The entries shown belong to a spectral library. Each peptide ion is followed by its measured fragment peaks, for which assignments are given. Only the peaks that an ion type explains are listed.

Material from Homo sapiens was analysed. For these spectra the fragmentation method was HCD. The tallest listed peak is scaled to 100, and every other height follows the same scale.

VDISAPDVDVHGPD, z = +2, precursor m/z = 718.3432
    950.43|100 y9
    425.18|45 y4
    1108.50|34 y11
    215.10|32 b2
    201.12|25 int. IS
    663.31|24 int. PDVDVH
    475.72|21 y9 2+
    1021.46|20 y10
    720.33|19 y7-H2O
    397.21|17 b4-H2O
    110.07|17 H immonium
    187.11|14 a2
    231.10|13 y2
    738.35|13 y7
    524.25|12 y5
    183.11|12 int. IS-H2O
    159.08|11 int. SA
    229.12|10 int. DI
    328.19|10 b3
    213.09|10 y2-H2O
    312.16|9 int. PDV
    173.13|9 int. IS-CO
    639.28|9 y6
    853.37|8 y8
    415.22|7 b4
    468.25|7 b5-H2O
    427.19|7 int. PDVD
    526.25|7 int. PDVDV
    288.12|7 y3
    486.26|6 b5
    169.10|5 int. AP
Confidence: confident, 99%